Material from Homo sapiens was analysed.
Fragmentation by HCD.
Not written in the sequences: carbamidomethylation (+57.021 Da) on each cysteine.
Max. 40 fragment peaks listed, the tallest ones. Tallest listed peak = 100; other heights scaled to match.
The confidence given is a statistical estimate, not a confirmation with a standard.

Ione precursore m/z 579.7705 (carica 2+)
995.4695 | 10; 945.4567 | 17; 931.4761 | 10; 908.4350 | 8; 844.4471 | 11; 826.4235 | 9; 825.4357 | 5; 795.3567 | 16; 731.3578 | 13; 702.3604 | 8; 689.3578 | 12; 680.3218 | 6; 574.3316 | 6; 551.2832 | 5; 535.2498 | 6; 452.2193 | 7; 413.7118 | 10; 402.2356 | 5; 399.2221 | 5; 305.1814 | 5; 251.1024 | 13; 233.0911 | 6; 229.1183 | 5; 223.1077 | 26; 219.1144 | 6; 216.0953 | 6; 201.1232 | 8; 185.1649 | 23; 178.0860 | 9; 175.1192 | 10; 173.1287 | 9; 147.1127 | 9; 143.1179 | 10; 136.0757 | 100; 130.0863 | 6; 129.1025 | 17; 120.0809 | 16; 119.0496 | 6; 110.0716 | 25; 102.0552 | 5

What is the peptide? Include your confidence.
* YSLDEVM[Oxidation]ASK | 99%

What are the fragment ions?
y1 at 147.1127; y3 at 305.1814; y4 at 452.2193; y5 at 551.2832; y6 at 680.3218; y7 at 795.3567; y8 at 908.4350; y9 at 995.4695; b2 at 251.1024; y1-H2O at 129.1025; y1-NH3 at 130.0863; y7-CH4SO at 731.3578; y9-CH4SO at 931.4761; b2-H2O at 233.0911; a2 at 223.1077; internal SL-CO at 173.1287; internal SL at 201.1232; internal LD at 229.1183; immonium E at 102.0552; immonium Y at 136.0757

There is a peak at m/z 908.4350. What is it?
The annotation at m/z 908.4350 is y8, which stands for the last 8 residues (LDEVMASK), charge 1+.

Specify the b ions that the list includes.
b2.

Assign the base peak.
The m/z 136.0757 peak is immonium Y, meaning the immonium ion of tyrosine.

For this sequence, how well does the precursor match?
Using the theoretical m/z of 579.7710, one obtains an error of -0.9 ppm.